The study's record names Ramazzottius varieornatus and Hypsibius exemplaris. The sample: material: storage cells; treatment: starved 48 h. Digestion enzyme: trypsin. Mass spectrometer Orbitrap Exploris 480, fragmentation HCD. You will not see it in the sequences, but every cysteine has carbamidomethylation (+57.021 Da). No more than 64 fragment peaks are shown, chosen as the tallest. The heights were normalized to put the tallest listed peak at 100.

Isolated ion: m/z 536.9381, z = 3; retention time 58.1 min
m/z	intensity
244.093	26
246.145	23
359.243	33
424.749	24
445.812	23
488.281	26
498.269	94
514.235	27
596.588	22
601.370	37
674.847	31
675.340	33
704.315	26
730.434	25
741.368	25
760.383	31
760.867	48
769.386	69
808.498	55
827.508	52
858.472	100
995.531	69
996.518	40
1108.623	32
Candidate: AGNEEIHEQIEALR, firm
Calculated monoisotopic mass: 1607.7903 Da
Error: +1.3 ppm
Intensity explained: 65%
Bond coverage: 7 of 13
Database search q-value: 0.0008
Marked peaks: [(244.093, "internal-NE"), (359.243, "y3"), (488.281, "y4"), (498.269, "y8 2+"), (601.370, "y5"), (674.847, "y11-H2O 2+"), (675.340, "y11-NH3 2+"), (760.383, "y13-H2O 2+"), (760.867, "y13-NH3 2+"), (769.386, "y13 2+"), (858.472, "y7"), (995.531, "y8"), (1108.623, "y9")]